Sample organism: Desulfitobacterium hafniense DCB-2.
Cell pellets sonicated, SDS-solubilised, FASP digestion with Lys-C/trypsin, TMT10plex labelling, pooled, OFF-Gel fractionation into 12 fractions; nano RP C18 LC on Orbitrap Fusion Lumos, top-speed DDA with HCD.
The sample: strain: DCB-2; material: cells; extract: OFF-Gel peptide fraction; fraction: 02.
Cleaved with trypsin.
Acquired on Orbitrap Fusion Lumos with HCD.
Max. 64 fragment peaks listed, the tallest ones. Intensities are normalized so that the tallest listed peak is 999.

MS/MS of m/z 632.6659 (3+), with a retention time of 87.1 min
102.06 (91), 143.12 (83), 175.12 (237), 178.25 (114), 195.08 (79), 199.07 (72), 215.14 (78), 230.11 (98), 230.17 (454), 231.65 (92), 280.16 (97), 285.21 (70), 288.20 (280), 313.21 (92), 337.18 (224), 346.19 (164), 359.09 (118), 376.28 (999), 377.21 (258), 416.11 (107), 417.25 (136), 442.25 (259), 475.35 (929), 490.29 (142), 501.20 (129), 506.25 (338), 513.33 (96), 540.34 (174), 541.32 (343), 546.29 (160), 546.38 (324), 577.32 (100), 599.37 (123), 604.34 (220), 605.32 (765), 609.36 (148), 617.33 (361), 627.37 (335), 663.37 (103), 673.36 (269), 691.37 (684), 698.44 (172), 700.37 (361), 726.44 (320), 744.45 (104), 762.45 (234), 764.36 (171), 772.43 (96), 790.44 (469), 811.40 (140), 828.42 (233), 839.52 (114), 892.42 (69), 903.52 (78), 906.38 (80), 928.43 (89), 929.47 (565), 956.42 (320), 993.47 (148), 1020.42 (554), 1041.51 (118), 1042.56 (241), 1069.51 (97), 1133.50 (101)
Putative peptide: (tmt)-M(ox)INSVITQM(ox)AEELR
Estimated probability: 0.99
Theoretical neutral mass: 1894.9695 Da | Mass error: +3.3 ppm | Intensity explained: 46% | Bond coverage: 13 of 13 | Taxon: Desulfitobacterium hafniense
Explained peaks: 175.12 [y1], 288.20 [y2], 417.25 [y3], 546.29 [y4], 617.33 [y5], 764.36 [y6], 892.42 [y7], 993.47 [y8], 377.21 [b1], 490.29 [b2], 604.34 [b3], 691.37 [b4], 790.44 [b5], 903.52 [b6], 700.37 [y6-CH4SO], 828.42 [y7-CH4SO], 929.47 [y8-CH4SO], 1042.56 [y9-CH4SO], 540.34 [b3-CH4SO], 627.37 [b4-CH4SO], 673.36 [b4-H2O], 726.44 [b5-CH4SO], 772.43 [b5-H2O], 839.52 [b6-CH4SO], 663.37 [a4], 102.06 [imm E], 230.17 [whole tag]